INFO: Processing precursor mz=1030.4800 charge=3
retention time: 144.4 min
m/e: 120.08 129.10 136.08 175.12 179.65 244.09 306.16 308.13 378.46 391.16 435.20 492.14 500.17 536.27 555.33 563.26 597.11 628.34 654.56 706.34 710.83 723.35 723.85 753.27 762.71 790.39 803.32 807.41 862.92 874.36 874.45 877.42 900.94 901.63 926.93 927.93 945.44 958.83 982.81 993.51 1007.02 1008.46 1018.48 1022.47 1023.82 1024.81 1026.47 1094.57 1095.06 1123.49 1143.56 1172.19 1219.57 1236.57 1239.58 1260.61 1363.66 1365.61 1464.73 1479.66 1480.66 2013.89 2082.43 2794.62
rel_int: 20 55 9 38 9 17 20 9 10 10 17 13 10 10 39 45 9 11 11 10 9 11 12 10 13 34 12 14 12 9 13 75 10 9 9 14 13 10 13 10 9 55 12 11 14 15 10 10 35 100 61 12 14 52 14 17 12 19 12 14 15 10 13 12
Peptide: LKEAQNTC(cam)AMLTTFNEIDMSNIQEMR via the M+1 peak (90%)
Modified residues: carbamidomethylation on C8
Molecular formula: C127H210N36O45S4
Monoisotopic mass: 3087.4134 Da
Matched intensity: 48%
Bond coverage: 13 of 25
Protein: Dihydrolipoyllysine-residue succinyltransferase component of 2-oxoglutarate dehydrogenase complex, mitochondrial (DLST, P36957)
Location: 238-263
Taxon: Homo sapiens
Measured neutral mass: 3088.418 Da (M+1 peak)
Residues the ladder does not order: L1-C8, A9-L11, T12-F14, N21-I22
Identified fragments: 120.08 immonium F | 175.12 y1 | 244.09 NE internal | 306.16 y2 | 391.16 FNE internal | 435.20 y3 | 563.26 y4 | 723.35 b13-NH3 2+ | 723.85 b13-NH3 2+ 13C | 790.39 y6 | 877.42 y7 | 926.93 b16 2+ | 945.44 b8 | 1008.46 y8 | 1123.49 y9 | 1236.57 y10 | 1260.61 b11 | 1365.61 y11 | 1479.66 y12 | 1480.66 y12 13C

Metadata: organism=Homo sapiens. The sample: strain: K562; material: nuclear fraction; extract: total protein; method: nanoLC-MS/MS Q Exactive Plus, data-dependent. Enzyme used for proteolysis: trypsin. Fragmentation = HCD.